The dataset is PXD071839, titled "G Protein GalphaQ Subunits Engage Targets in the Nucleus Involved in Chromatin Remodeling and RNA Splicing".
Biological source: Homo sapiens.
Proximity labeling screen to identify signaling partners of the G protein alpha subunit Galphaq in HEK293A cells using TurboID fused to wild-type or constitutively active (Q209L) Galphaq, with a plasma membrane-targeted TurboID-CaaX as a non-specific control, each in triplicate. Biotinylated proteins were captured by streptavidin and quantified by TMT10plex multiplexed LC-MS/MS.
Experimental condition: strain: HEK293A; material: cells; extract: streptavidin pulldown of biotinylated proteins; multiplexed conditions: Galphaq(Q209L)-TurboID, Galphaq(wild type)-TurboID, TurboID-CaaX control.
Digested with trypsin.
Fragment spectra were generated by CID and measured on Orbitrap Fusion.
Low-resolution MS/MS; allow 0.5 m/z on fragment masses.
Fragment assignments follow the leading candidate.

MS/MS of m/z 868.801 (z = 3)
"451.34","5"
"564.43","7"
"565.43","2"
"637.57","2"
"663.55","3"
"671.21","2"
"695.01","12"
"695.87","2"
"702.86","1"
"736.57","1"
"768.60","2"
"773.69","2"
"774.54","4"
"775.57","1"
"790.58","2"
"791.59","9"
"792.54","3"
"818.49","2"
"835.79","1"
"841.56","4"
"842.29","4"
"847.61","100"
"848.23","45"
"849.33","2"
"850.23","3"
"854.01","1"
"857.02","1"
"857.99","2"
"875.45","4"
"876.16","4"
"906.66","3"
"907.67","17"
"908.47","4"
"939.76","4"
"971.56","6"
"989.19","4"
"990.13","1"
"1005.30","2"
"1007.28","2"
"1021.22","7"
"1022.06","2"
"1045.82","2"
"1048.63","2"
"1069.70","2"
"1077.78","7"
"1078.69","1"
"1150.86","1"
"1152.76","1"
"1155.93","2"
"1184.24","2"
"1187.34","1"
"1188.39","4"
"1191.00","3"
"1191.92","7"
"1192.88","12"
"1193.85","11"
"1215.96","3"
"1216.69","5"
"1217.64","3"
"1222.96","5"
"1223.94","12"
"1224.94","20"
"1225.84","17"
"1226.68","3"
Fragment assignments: y1+ at 451.34 | y2+ at 564.43 | y2+ M+1 at 565.43 | b7++ at 637.57 | y3+ at 663.55 | b8++ at 695.01 | b9++ at 768.60 | y4-NH3+ at 774.54 | y4-NH3+ M+1 at 775.57 | y4+ at 791.59 | y4+ M+1 at 792.54 | b10++ at 850.23 | y5+ at 906.66 | b11++ at 907.67 | b12++ at 971.56 | b13++ at 1021.22 | b14++ at 1077.78 | y7+ at 1216.69 | y7+ M+1 at 1217.64
Suggested sequence: (tmtpro)-GFSGGMK(tmtpro)DM(ox)YDQVLK(tmtpro)
Probability correct: 0.95
Mods: a TMTpro tag on the N-terminus, a TMTpro tag on K7, oxidation on M9 and a TMTpro tag on K15
Calculated mass: 2603.3909 Da
Cleavages seen: 8 of 14
Order not fixed by the main ion series: G1-K7